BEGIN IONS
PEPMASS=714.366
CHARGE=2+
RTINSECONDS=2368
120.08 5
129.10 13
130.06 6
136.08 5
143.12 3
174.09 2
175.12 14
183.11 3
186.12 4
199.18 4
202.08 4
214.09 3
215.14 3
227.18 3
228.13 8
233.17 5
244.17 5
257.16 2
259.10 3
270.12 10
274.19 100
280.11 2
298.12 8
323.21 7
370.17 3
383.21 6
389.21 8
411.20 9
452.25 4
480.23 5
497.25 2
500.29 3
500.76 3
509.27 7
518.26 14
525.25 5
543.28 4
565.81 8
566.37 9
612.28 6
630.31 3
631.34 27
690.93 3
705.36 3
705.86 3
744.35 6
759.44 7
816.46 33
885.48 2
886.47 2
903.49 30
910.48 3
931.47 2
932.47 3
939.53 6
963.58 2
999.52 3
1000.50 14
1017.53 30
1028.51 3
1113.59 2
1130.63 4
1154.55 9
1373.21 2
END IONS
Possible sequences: {"(pyro)-QWLNSGKIEDVR": "almost certain"}
PTMs: cyclisation to pyroglutamate on the N-terminus; Matched intensity: 76%; Cleavages seen: 10 of 11; Protein: Protein phosphatase 1 regulatory subunit 12B (PPP1R12B, O60237); Protein's organism: Homo sapiens; Measured neutral mass: 1426.717 Da
Fragment annotation: 274.19 (y2); 816.46 (y7); 1017.53 (y9); 903.49 (y8); 631.34 (y5); 518.26 (y4); 175.12 (y1); 1000.50 (y9-NH3); 270.12 (a2); 411.20 (b3); 1154.55 (b10); 298.12 (b2); 228.13 (internal LN); 389.21 (y3); 565.81 (y10(2+)); 509.27 (y9(2+)); 759.44 (y6); 383.21 (a3); 612.28 (b5); 525.25 (b4); 186.12 (internal GK); 202.08 (internal NS); 452.25 (y8(2+)); 910.48 (b8); 705.36 (p-H2O(2+)); 705.86 (p-NH3(2+)); 259.10 (internal NSG); 500.76 (y9-NH3(2+)); 999.52 (y9-H2O); 497.25 (a4); 257.16 (y2-NH3); 885.48 (y8-H2O); 886.47 (y8-NH3); 280.11 (b2-H2O); 174.09 (internal NS-CO); 1113.59 (y10-NH3)

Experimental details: Sample species: Homo sapiens. Digestion protease: trypsin. Fragmented by HCD.